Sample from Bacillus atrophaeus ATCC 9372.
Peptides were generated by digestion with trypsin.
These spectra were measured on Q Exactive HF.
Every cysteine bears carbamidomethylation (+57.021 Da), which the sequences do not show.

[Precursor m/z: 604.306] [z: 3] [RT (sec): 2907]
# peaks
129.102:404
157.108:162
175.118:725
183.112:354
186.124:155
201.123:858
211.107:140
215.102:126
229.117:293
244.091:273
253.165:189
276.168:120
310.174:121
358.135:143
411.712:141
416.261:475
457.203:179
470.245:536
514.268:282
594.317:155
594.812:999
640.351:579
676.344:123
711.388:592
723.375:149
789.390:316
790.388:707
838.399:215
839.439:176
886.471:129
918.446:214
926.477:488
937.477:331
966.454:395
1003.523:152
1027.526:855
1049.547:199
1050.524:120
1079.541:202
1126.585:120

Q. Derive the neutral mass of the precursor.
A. It is 1809.896 Da, since (m/z − 1.00728) × 3 gives that value.

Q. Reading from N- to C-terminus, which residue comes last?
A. Arginine, R.

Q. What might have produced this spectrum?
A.
  EVVDQNVTSQAGIGHTR 0.99

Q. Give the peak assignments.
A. 157.108 y1-H2O, 175.118 y1, 201.123 a2, 211.107 b2-H2O, 215.102 int(VD), 229.117 b2, 244.091 int(DQ), 276.168 y2, 310.174 b3-H2O, 358.135 int(DQN), 411.712 y8-NH3++, 457.203 int(VDQN), 470.245 y4, 514.268 y10++, 640.351 y6, 676.344 y13-NH3++, 711.388 y7, 839.439 y8, 926.477 y9, 1027.526 y10, 1126.585 y11

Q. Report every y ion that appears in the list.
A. y1, y2, y4, y6, y7, y8, y9, y10 and y11.